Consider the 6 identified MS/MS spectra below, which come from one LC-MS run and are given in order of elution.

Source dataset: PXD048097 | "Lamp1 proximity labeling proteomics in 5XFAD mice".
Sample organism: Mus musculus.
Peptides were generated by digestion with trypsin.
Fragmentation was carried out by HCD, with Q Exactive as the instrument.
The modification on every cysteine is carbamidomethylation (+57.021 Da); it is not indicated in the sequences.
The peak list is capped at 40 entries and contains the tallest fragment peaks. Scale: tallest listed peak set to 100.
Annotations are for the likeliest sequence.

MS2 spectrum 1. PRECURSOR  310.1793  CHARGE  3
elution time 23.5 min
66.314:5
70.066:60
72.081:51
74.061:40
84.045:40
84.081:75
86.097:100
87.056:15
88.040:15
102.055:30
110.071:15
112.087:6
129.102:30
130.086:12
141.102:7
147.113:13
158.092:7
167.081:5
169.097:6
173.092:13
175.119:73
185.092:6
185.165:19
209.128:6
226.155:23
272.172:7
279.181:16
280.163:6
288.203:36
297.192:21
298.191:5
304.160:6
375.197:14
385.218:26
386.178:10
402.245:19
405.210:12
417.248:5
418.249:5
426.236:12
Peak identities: y1 +R at 175.119 | y2 +L at 288.203 | y3 +N at 402.245 | b2 +KP at 226.155 | b3 +A at 297.192 | b4 +E at 426.236 | y1-NH3 at 158.092 | y3-NH3 at 385.218 | b2-NH3 at 209.128 | b3-H2O at 279.181 | b3-NH3 at 280.163 | int(PA-CO) at 141.102 | int(PA) at 169.097 | P immonium at 70.066 | T immonium at 74.061 | E-H2O immonium at 84.045 | K-NH3 immonium at 84.081 | L/I immonium at 86.097 | N immonium at 87.056 | E immonium at 102.055 | R-NH3 immonium at 112.087
Match: KPAETNLR
Assignment confidence: confident
Formula: C39H69N13O13
Intensity explained: 71%
Bonds covered: 6 of 7
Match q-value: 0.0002
Order not shown by the fragments: K1-P2

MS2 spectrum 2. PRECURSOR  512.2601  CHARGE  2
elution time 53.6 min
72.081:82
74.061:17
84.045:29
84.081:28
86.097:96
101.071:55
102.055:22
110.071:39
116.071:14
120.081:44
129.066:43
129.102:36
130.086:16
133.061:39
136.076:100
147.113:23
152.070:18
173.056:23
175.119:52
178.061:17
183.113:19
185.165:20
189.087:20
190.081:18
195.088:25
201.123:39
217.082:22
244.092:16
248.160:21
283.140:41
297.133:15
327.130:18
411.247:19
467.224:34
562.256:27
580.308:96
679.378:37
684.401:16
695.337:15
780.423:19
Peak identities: y1 +R at 175.119 | y3 +YE at 467.224 | y4 +I at 580.308 | y5 +V at 679.378 | y6 +T at 780.423 | b2 +GA at 129.066 | b3 +D at 244.092 | b4-H2O at 327.130 | a2 at 101.071 | int(TV-H2O) at 183.113 | int(DT-CO) at 189.087 | int(TV) at 201.123 | int(DT) at 217.082 | V immonium at 72.081 | T immonium at 74.061 | E-H2O immonium at 84.045 | L/I immonium at 86.097 | E immonium at 102.055 | Y immonium at 136.076
Match: GADTVIYER
Assignment confidence: confident
Formula: C44H70N12O16
Intensity explained: 61%
Bonds covered: 6 of 8
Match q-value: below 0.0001
Order not shown by the fragments: G1-A2, Y7-E8

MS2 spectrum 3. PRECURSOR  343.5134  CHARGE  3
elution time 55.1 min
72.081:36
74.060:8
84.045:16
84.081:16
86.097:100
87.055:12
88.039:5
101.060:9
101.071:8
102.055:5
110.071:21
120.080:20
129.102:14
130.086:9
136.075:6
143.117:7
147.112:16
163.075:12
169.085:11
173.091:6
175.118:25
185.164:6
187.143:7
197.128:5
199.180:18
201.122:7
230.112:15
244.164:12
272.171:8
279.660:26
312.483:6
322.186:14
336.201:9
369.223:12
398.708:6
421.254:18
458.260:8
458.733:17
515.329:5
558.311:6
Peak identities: y1 +R at 175.118 | y2 +F at 322.186 | y3 +V at 421.254 | y4 +H at 558.311 | y4^2 at 279.660 | y5^2 +I at 336.201 | a1 at 87.055 | V immonium at 72.081 | Q-NH3 immonium at 84.045 | L/I immonium at 86.097 | D immonium at 88.039 | Q immonium at 101.071 | H immonium at 110.071 | F immonium at 120.080
Match: NQDIHVFR
Assignment confidence: confident
Formula: C45H69N15O13
Intensity explained: 55%
Bonds covered: 5 of 7
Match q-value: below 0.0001
Order not shown by the fragments: N1-D3

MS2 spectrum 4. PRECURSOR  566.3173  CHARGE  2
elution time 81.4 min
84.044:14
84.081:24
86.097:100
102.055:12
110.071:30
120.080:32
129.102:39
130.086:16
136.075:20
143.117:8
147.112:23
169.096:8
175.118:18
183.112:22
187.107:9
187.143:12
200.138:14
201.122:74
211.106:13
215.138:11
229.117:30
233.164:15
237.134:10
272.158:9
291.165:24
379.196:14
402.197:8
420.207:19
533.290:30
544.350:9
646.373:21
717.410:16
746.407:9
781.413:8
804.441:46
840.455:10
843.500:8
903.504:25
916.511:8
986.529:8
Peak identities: y1 +K at 147.112 | y3 +SG at 291.165 | y4 +E at 420.207 | y5 +I at 533.290 | y6 +I at 646.373 | y7 +A at 717.410 | y8 +S at 804.441 | y9 +V at 903.504 | b2 +EV at 229.117 | y1-H2O at 129.102 | y1-NH3 at 130.086 | y2-NH3 at 187.107 | y4-H2O at 402.197 | b2-H2O at 211.106 | a1 at 102.055 | a2 at 201.122 | int(SAI) at 272.158 | E-H2O immonium at 84.044 | K-NH3 immonium at 84.081 | L/I immonium at 86.097
Match: EVVSAIIESGK
Assignment confidence: confident
Formula: C49H86N12O18
Intensity explained: 67%
Bonds covered: 8 of 10
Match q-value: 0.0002
Order not shown by the fragments: E1-V2, S9-G10

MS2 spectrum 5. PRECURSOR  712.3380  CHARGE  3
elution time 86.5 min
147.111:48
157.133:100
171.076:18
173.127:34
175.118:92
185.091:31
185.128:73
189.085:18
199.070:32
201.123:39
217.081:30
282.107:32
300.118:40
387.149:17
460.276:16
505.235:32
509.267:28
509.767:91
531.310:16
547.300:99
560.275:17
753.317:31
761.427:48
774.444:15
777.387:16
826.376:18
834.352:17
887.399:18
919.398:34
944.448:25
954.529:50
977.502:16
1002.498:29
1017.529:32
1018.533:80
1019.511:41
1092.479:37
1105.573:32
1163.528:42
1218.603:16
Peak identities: y1 +R at 175.118 | y5 at 547.300 | y7 +TL at 761.427 | y9 +SE at 977.502 | y12 +PGS at 1218.603 | a2 at 201.123
Match: EVHGISM(ox)M(ox)PGSSETLPAGFR
Assignment confidence: probable
Formula: C90H143N25O31S2
Intensity explained: 21%
Bonds covered: 5 of 19
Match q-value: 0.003
Order not shown by the fragments: E1-M8, P9-S11, S12-E13, T14-L15, P16-F19

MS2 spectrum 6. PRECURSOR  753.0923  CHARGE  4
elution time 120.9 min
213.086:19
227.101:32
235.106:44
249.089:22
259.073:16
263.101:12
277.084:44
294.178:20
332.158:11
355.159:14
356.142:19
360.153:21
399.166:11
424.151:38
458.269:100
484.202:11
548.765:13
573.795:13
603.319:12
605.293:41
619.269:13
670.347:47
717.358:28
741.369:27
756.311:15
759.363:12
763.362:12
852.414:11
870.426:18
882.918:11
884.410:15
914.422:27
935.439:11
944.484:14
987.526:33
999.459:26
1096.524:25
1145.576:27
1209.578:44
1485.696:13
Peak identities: y2 +FK at 294.178 | y6 at 756.311 | y7 +K at 884.410 | y10 +PLD at 1209.578 | y10^2 at 605.293 | y16^2 at 914.422 | b2 +M(ox)E at 277.084 | b3 +F at 424.151 | y8-CH4SO at 935.439 | y10-CH4SO at 1145.576 | b2-CH4SO at 213.086 | b2-H2O at 259.073 | b3-CH4SO at 360.153 | a2 at 249.089 | int(FPS) at 332.158 | int(PEQ) at 355.159 | int(PEQE) at 484.202 | int(PSSFAE) at 619.269 | int(PEQEKF) at 759.363
Match: M(ox)EFPEQEKFPSSFAEPLDKGEM(ox)EFK
Assignment confidence: probable
Formula: C135H197N29O45S2
Intensity explained: 45%
Bonds covered: 7 of 24
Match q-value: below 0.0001
Order not shown by the fragments: M1-E2, P4-F9, P10-E15, P16-D18, G20-E23, F24-K25